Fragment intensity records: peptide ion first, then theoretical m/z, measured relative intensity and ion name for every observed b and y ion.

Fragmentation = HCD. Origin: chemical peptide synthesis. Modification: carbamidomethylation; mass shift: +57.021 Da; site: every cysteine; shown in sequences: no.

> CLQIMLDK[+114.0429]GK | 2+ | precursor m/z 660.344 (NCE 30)
MZ=918.508; intensity=1000; id=y7
MZ=805.424; intensity=880; id=y6
MZ=402.181; intensity=750; id=b3
MZ=674.383; intensity=460; id=y5
MZ=561.299; intensity=380; id=y4
MZ=274.122; intensity=360; id=b2
MZ=1046.566; intensity=360; id=y8
MZ=147.113; intensity=320; id=y1
MZ=515.265; intensity=290; id=b4
MZ=446.272; intensity=220; id=y3
MZ=204.134; intensity=150; id=y2

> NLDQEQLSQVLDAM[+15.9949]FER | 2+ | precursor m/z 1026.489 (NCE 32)
MZ=228.134; intensity=1000; id=b2
MZ=1211.573; intensity=890; id=y10
MZ=669.302; intensity=850; id=y5
MZ=897.413; intensity=750; id=y7
MZ=784.329; intensity=630; id=y6
MZ=600.262; intensity=500; id=b5
MZ=996.482; intensity=460; id=y8
MZ=175.119; intensity=410; id=y1
MZ=343.161; intensity=410; id=b3
MZ=451.230; intensity=370; id=y3
MZ=1324.657; intensity=360; id=y11
MZ=471.220; intensity=300; id=b4
MZ=728.321; intensity=280; id=b6
MZ=1124.541; intensity=280; id=y9
MZ=598.265; intensity=270; id=y4
MZ=1452.715; intensity=210; id=y12
MZ=841.405; intensity=200; id=b7
MZ=304.162; intensity=160; id=y2
MZ=1581.758; intensity=100; id=y13
MZ=928.437; intensity=80; id=b8
MZ=1454.712; intensity=50; id=b13
MZ=1056.496; intensity=40; id=b9
MZ=1155.564; intensity=40; id=b10
MZ=1824.843; intensity=30; id=y15
MZ=1709.816; intensity=20; id=y14

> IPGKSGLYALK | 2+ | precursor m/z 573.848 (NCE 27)
MZ=517.306; intensity=1000; id=y10^2+
MZ=936.551; intensity=100; id=y9
MZ=751.435; intensity=80; id=y7
MZ=1033.604; intensity=50; id=y10
MZ=147.113; intensity=40; id=y1
MZ=468.779; intensity=40; id=y9^2+
MZ=887.499; intensity=40; id=b9
MZ=211.144; intensity=30; id=b2
MZ=1000.583; intensity=30; id=b10
MZ=260.197; intensity=20; id=y2
MZ=396.261; intensity=20; id=b4
MZ=664.403; intensity=20; id=y6
MZ=444.253; intensity=10; id=b9^2+
MZ=879.530; intensity=10; id=y8

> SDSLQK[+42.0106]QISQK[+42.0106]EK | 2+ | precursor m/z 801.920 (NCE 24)
MZ=661.352; intensity=1000; id=y5
MZ=1072.600; intensity=710; id=y8
MZ=902.494; intensity=670; id=y7
MZ=774.436; intensity=530; id=y6
MZ=942.489; intensity=330; id=b8
MZ=701.346; intensity=310; id=b6
MZ=1200.658; intensity=310; id=y9
MZ=600.833; intensity=290; id=y9^2+
MZ=446.261; intensity=260; id=y3
MZ=657.375; intensity=210; id=y10^2+
MZ=700.891; intensity=200; id=y11^2+
MZ=829.405; intensity=200; id=b7
MZ=290.098; intensity=180; id=b3
MZ=531.241; intensity=180; id=b5
MZ=574.320; intensity=180; id=y4
MZ=276.155; intensity=130; id=y2
MZ=147.113; intensity=120; id=y1
MZ=403.182; intensity=120; id=b4
MZ=1029.521; intensity=70; id=b9
MZ=1327.685; intensity=70; id=b11
MZ=1456.728; intensity=70; id=b12
MZ=536.803; intensity=40; id=y8^2+
MZ=1157.580; intensity=40; id=b10
MZ=203.066; intensity=30; id=b2
MZ=1313.742; intensity=20; id=y10
MZ=758.404; intensity=10; id=y12^2+

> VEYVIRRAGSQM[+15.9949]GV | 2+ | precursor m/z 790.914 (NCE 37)
MZ=229.118; intensity=1000; id=b2
MZ=392.182; intensity=697; id=b3
MZ=741.380; intensity=485; id=y13^2+
MZ=595.327; intensity=273; id=y11^2+
MZ=676.859; intensity=273; id=y12^2+
MZ=175.108; intensity=182; id=y2
MZ=458.772; intensity=182; id=b7^2+
MZ=491.250; intensity=182; id=b4
MZ=322.143; intensity=151; id=y3
MZ=760.435; intensity=151; id=b6
MZ=118.086; intensity=121; id=y1
MZ=566.317; intensity=121; id=b10^2+
MZ=630.346; intensity=121; id=b11^2+
MZ=522.801; intensity=91; id=b9^2+
MZ=703.864; intensity=61; id=b12^2+
MZ=732.375; intensity=61; id=b13^2+
MZ=821.393; intensity=61; id=y8
MZ=916.536; intensity=61; id=b7